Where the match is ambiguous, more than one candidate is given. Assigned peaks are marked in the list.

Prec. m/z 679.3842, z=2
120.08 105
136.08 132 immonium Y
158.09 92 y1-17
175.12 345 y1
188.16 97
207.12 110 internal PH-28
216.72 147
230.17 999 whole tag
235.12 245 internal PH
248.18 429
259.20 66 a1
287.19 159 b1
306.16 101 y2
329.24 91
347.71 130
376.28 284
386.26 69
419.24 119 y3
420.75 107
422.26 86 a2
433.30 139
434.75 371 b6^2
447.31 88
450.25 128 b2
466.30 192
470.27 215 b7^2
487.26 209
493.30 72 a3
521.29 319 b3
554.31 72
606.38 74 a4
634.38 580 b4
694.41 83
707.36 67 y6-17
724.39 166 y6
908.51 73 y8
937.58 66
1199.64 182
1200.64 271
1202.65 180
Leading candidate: [TMT6plex]-GYALPHAIMR, probability 99%
Formula: C59[13C]4H101N16[15N]O14S; Precursor mass error: -0.1 ppm; Intensity explained: 61%; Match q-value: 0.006; Source protein: Actin (Q6U1K1); Observed mass: 1356.754 Da; Stretches of unproven order: P5-H6

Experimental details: Taxon: Haliotis discus hannai. Recorded for this sample: run type: fraction series; material: cerebral ganglion; time of day: 00:00 (group D) and 12:00 (group L) mixed in TMT set. Proteins were subjected to digestion with trypsin. These are HCD spectra acquired on LTQ FT.